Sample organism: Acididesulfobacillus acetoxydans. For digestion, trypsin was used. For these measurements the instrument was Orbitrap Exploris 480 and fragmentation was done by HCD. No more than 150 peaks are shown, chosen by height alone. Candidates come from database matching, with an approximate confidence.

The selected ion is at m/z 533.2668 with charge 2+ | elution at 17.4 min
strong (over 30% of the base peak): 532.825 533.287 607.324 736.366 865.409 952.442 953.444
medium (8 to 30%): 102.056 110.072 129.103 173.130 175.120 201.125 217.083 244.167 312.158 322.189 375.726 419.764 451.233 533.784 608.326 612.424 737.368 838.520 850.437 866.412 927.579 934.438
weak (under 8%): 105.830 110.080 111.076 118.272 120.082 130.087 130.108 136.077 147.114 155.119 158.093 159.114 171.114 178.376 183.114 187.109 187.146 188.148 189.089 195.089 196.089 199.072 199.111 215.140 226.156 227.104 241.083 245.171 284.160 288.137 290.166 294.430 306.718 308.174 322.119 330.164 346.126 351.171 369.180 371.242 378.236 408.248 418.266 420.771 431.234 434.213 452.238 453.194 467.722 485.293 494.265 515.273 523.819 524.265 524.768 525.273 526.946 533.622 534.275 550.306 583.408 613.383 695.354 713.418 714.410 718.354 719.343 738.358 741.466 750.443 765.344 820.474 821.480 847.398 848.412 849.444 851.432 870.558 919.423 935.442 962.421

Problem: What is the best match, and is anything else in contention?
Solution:
* ISEEGVEFR (secure, 99%)

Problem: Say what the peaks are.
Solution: [(175.120, "y1"), (322.189, "y2"), (451.233, "y3"), (550.306, "y4"), (607.324, "y5"), (736.366, "y6"), (865.409, "y7"), (952.442, "y8"), (201.125, "b2"), (330.164, "b3"), (158.093, "y1-NH3"), (718.354, "y6-H2O"), (719.343, "y6-NH3"), (847.398, "y7-H2O"), (934.438, "y8-H2O"), (467.722, "y8-H2O++"), (183.114, "b2-H2O"), (312.158, "b3-H2O"), (173.130, "a2"), (524.265, "precursor-H2O++"), (189.089, "int SE-CO"), (199.072, "int SE-H2O"), (217.083, "int SE"), (346.126, "int SEE"), (102.056, "immonium E"), (120.082, "immonium F"), (452.238, "y3 M+1"), (608.326, "y5 M+1"), (737.368, "y6 M+1"), (866.412, "y7 M+1"), (935.442, "y8-H2O M+1"), (953.444, "y8 M+1")]

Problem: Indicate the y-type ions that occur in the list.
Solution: y1, y2, y3, y4, y5, y6, y7 and y8.

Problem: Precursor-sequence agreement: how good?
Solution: The calculated value is m/z 533.2642, and the resulting error is +4.9 ppm.

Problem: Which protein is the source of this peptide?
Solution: Queuine tRNA-ribosyltransferase (tgt, A0A8S0VX79), residues 131 to 139.